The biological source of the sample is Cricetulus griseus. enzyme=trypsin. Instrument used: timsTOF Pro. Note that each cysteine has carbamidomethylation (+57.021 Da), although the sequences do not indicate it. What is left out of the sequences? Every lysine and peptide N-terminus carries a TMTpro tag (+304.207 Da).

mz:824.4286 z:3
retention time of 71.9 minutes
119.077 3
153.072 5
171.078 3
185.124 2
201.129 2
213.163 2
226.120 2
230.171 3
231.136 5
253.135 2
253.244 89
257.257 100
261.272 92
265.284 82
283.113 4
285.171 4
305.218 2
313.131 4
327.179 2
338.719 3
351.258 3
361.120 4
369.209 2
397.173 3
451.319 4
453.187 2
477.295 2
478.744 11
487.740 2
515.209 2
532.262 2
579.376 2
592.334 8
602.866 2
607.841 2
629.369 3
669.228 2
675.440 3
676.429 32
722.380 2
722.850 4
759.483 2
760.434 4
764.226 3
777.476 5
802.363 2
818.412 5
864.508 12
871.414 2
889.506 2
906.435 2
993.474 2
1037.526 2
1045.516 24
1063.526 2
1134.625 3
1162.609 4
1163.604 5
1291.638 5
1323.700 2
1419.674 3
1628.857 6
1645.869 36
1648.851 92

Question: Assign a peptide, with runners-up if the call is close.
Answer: AESPESSAVESTQSTPQK
Confidence in the match: 0.99
Alternatives: n/a

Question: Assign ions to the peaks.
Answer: 338.719 = y3(2+) | 451.319 = y1 | 477.295 = a2 | 579.376 = y2 | 592.334 = b3 | 676.429 = y3 | 777.476 = y4 | 818.412 = b5 | 864.508 = y5 | 1045.516 = b8-H2O | 1063.526 = b8 | 1163.604 = y8-NH3 | 1291.638 = b10

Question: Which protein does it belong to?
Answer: Sister chromatid cohesion protein PDS5 homolog B isoform X8 (Pds5b, A0A9J7GV50), residues 1373 to 1390; it is shared, with other genes numbering 2.

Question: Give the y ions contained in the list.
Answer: y1, y2, y3, y4 and y5.

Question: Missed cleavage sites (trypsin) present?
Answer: It has none.

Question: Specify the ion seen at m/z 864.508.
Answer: The ion observed at m/z 864.508 is y5. It represents the last 5 residues (STPQK), charge 1+.